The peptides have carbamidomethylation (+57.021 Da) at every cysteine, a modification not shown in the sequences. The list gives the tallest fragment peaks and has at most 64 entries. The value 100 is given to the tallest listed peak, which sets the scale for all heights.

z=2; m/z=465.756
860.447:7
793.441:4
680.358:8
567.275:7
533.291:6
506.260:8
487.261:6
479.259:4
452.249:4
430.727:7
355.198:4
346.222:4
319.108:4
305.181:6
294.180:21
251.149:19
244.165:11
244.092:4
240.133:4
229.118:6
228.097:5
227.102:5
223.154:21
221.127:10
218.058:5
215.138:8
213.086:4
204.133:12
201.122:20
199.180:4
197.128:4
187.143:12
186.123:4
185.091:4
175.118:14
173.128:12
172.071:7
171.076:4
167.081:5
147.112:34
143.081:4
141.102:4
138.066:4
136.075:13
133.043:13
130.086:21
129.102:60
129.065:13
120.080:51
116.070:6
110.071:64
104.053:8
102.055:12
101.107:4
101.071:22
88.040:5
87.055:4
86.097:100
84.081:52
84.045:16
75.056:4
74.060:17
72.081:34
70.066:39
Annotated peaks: 147.112: y1; 204.133: y2; 305.181: y3; 452.249: y4; 567.275: y5; 680.358: y6; 793.441: y7; 251.149: b2; 479.259: b4; 240.133: b4^2; 129.102: y1-H2O; 130.086: y1-NH3; 186.123: y2-H2O; 346.222: b3-H2O; 223.154: a2; 201.122: int(ID-CO); 229.118: int(ID); 74.060: imm T; 84.081: imm K-NH3; 86.097: imm L/I; 88.040: imm D; 101.107: imm K; 110.071: imm H; 120.080: imm F
Peptide matches: {"HLIDFTGK": "99%"}
Theoretical neutral mass: 929.4971 Da
Matched intensity: 59%
Precursor neutral mass: 929.497 Da
Order not shown by the fragments: none

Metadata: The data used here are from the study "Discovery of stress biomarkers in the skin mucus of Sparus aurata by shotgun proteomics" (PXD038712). The sample is from Sparus aurata. The sample: material: skin mucus; treatment: hypoxia. Proteolysis was carried out with trypsin. Instrument = Q Exactive.